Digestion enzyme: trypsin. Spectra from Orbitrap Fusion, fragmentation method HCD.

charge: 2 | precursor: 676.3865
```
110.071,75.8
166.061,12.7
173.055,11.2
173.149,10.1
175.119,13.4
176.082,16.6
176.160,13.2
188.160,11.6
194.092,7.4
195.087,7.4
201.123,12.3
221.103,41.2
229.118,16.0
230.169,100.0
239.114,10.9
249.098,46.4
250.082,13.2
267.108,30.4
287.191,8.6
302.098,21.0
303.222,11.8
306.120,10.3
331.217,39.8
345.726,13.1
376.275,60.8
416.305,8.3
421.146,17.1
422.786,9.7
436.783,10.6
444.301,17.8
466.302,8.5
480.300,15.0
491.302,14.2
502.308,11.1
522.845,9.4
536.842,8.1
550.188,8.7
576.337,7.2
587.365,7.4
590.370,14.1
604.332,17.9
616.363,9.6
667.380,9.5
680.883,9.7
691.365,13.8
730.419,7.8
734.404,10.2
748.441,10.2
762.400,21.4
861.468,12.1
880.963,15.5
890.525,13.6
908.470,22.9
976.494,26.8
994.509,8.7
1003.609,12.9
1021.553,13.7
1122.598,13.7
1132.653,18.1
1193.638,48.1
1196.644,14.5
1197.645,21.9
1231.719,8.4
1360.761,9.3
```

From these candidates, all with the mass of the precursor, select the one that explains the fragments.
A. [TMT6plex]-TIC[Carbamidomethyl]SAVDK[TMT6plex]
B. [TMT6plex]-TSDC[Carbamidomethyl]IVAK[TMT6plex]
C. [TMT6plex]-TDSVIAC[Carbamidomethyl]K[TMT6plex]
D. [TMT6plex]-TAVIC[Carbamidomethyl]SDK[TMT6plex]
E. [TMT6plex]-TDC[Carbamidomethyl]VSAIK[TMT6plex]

It is A, [TMT6plex]-TIC[Carbamidomethyl]SAVDK[TMT6plex].

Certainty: high
Annotation: tag ion 230.169, a1 303.222, b1 331.217, y1 376.275, a2 416.305, b2 444.301, y2 491.302, a3 576.337, y3 590.370, b3 604.332, prec-H2O^2 667.380, b4 691.365, a5 734.404, y5 748.441, b5 762.400, b6 861.468, y6 908.470, b7 976.494, y7 1021.553